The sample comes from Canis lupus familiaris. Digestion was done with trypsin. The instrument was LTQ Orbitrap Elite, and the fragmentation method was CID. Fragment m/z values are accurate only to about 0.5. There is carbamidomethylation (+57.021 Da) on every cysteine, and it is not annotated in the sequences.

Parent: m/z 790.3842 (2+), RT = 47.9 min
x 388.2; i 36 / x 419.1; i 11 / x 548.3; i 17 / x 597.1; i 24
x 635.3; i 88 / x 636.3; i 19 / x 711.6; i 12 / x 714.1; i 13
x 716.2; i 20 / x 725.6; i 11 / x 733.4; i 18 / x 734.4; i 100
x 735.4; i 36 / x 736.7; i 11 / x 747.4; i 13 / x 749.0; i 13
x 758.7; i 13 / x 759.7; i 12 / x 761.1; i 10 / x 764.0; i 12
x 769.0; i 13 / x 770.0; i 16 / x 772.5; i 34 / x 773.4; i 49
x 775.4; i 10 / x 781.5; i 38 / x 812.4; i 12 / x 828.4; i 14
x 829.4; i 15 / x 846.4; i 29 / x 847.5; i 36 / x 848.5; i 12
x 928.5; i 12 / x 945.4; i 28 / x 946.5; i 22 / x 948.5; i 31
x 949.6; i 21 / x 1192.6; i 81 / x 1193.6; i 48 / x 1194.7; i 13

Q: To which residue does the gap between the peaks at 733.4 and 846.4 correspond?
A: It works out to 113.0, which fits leucine or isoleucine (L/I) (residue mass 113.1).

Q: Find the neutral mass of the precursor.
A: The value is 1578.754 Da, the product of (m/z − 1.00728) and 2.

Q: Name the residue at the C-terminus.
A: Lysine, written K.

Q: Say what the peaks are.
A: [(388.2, "b4"), (419.1, "y4"), (548.3, "y5"), (597.1, "y11 2+"), (635.3, "y6"), (636.3, "y6 isotope"), (711.6, "y13 2+"), (733.4, "b7"), (734.4, "y7"), (735.4, "y7 isotope"), (781.5, "prec-H2O 2+"), (828.4, "b8-H2O"), (829.4, "b8-NH3"), (846.4, "b8"), (847.5, "y8"), (848.5, "y8 isotope"), (928.5, "b9-NH3"), (945.4, "b9"), (948.5, "y9"), (949.6, "y9 isotope"), (1192.6, "y11"), (1193.6, "y11 isotope")]

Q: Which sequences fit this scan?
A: TGNDPFTIVSENTGK
Match confidence: firm, 99%
Other contenders: none close

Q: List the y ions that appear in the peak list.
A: y4, y5, y6, y7, y8, y9, y11 and y13.

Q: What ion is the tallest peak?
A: That peak, m/z 734.4, is y7: the last 7 residues (VSENTGK), charge 1+.